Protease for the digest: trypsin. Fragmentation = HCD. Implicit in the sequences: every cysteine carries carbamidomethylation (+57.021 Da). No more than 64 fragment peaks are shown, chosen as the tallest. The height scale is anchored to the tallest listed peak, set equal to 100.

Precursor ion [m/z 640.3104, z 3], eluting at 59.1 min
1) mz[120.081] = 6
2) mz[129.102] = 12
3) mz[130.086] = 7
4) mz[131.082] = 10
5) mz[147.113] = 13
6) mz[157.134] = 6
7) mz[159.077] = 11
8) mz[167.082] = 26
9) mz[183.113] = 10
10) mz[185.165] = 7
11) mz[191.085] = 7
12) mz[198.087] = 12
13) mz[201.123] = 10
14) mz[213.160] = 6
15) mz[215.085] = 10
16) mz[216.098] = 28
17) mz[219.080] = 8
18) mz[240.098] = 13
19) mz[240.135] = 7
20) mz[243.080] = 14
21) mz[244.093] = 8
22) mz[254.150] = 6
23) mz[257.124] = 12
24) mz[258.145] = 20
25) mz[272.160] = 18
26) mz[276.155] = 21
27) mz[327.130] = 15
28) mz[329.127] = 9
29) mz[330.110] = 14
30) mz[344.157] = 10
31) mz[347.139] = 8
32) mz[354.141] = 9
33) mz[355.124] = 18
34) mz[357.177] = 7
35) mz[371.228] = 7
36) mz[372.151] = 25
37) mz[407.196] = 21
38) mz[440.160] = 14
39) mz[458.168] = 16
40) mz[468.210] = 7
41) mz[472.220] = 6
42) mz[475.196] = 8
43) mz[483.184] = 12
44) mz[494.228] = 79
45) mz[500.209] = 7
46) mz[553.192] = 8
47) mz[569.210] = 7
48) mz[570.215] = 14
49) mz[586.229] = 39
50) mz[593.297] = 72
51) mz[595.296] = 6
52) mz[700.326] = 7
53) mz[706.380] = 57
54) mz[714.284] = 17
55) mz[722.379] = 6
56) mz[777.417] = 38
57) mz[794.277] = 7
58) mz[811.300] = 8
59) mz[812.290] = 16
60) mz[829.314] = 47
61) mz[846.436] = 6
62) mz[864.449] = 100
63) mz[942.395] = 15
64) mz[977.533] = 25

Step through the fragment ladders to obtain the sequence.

Precursor m/z 640.3104, charge 3+, neutral mass 1917.909 Da.

y series, read from the C-terminus, beginning at water plus a proton (19.018):
y1 147.113: +128.095 = K
y2 276.155: +129.042 = E
y3 407.196: +131.041 = M
y4 494.228: +87.032 = S
y5 593.297: +99.069 = V
y6 706.380: +113.083 = L/I
y7 777.417: +71.037 = A
y8 864.449: +87.032 = S
y9 977.533: +113.084 = L/I
The gap from the last y ion to the whole peptide (MH+) is 941.38, which corresponds to a gap, left open

b series, N-terminal end first, starting from the mass of a proton (1.007):
b(n) 243.080: +242.073 = a gap, left open
b(n) 330.110: +87.030 = S
b(n) 458.168: +128.058 = Q
b(n) 586.229: +128.061 = Q
b(n) 714.284: +128.055 = Q
b(n) 829.314: +115.030 = D
b(n) 942.395: +113.081 = L/I

So far the sequence reads <242.073>SQQQDLLSALVSMEK, with masses in place of the unread parts. L is written for L/I.

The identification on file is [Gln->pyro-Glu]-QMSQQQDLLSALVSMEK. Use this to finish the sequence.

242.073 = [Gln->pyro-Glu]-QM (calculated 242.073)
Whole peptide: calculated 1917.918 Da, measured 1917.909.

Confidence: confident, 99%
Interpreted peaks: {"y1-H2O": 129.102, "y1-NH3": 130.086, "SA-CO internal": 131.082, "y1": 147.113, "SA internal": 159.077, "LS-H2O internal": 183.113, "LV-CO internal": 185.165, "MS-CO internal": 191.085, "SQ-H2O internal": 198.087, "LS internal": 201.123, "LV internal": 213.160, "a2": 215.085, "SQ internal": 216.098, "MS internal": 219.080, "b2": 243.080, "QD internal": 244.093, "LSA-H2O internal": 254.150, "QQ internal": 257.124, "y2-H2O": 258.145, "LSA internal": 272.160, "y2": 276.155, "MSQ-H2O internal": 329.127, "b3": 330.110, "SQQ internal": 344.157, "MSQ internal": 347.139, "QDL internal": 357.177, "SALV internal": 371.228, "QQD internal": 372.151, "y3": 407.196, "b4-H2O": 440.160, "b4": 458.168, "MSQQ internal": 475.196, "y4": 494.228, "QQQD internal": 500.209, "b5": 586.229, "y5": 593.297, "y6": 706.380, "b6": 714.284, "y13-H2O++": 722.379, "y7": 777.417, "b7-H2O": 811.300, "b7-NH3": 812.290, "b7": 829.314, "y8-H2O": 846.436, "y8": 864.449, "b8": 942.395, "y9": 977.533}